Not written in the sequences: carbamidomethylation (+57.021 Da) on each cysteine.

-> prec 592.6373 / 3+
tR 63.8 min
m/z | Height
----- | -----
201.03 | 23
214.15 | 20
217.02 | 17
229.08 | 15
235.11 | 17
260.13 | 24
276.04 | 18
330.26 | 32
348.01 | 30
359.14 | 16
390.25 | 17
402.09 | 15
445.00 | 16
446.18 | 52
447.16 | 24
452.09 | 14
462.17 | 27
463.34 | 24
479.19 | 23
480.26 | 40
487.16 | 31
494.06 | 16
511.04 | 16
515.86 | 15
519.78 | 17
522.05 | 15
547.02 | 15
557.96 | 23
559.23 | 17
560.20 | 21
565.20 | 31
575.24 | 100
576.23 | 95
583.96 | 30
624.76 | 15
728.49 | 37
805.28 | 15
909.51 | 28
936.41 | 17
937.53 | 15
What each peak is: 217.02 = b2-H2O, 235.11 = b2, 260.13 = y2, 348.01 = b3, 359.14 = y3, 402.09 = y7-H2O++, 446.18 = y4, 519.78 = y9++, 559.23 = y5, 936.41 = y8
Candidates:
1) FSLYPMTDDFISVIK, probability 99%
Modifications: none
Formula: C84H126N16O24S
Monoisotopic mass: 1774.8852 Da
Matched intensity: 21%
Bonds covered: 8 of 14
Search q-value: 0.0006
Protein's organism: Bacillus subtilis
Neutral mass: 1774.890 Da

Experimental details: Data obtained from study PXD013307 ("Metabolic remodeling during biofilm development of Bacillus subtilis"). The sample was taken from Bacillus subtilis subsp. subtilis NCIB 3610 = ATCC 6051 = DSM 10. Sample details: strain: NCIB 3610; material: pellicle biofilm cells; time: 32 h. Proteins were subjected to digestion with trypsin. Peptides were fragmented with HCD. Fragment m/z values are accurate only to about 0.5.